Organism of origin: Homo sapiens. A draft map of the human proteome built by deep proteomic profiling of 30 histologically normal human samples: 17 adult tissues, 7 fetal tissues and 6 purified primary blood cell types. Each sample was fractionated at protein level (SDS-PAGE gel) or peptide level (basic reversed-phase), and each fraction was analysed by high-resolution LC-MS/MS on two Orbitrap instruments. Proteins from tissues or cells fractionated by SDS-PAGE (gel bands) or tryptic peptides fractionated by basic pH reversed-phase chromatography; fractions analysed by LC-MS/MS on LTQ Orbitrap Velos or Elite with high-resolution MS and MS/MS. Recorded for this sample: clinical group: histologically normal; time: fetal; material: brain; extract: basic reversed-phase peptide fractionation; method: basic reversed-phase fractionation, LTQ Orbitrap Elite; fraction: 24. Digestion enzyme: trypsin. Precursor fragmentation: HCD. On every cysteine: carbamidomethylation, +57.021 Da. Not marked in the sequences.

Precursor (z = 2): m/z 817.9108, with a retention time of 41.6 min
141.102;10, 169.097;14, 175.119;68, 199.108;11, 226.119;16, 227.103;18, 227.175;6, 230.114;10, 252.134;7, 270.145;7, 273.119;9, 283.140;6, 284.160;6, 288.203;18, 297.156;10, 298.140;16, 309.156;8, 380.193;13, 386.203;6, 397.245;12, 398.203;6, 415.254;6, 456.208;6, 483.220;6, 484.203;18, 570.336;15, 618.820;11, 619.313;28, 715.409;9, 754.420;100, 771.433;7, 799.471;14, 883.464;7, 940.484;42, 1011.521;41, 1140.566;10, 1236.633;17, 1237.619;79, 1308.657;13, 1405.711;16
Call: GATPAPQ[+0.9840]AGEPSPGLGAR - firm, 99%
Mods: deamidation on Q7; Chemical formula: C69H111N21O25; Error: +0.6 ppm; Share of listed intensity explained: 77%; Cleavages seen: 10 of 17; Source protein: Reticulon-1 (RTN1, Q16799); Residues: 37-54; Neutral mass: 1633.807 Da; Order not fixed by the main ion series: G1-T3, P11-S12, P13-A17
Fragment annotation: 175.119 y1 | 570.336 y6 | 754.420 y8 | 883.464 y9 | 940.484 y10 | 1011.521 y11 | 1140.566 y12 | 1237.619 y13 | 619.313 y13 2+ | 1308.657 y14 | 1405.711 y15 | 230.114 b3 | 398.203 b5 | 309.156 b4-H2O | 380.193 b5-H2O | 141.102 int. PA-CO | 169.097 int. PA | 199.108 int. TP | 227.103 int. PQ[+0.9840] | 252.134 int. ATP-H2O | 270.145 int. ATP | 298.140 int. APQ[+0.9840] | 484.203 int. PQ[+0.9840]AGE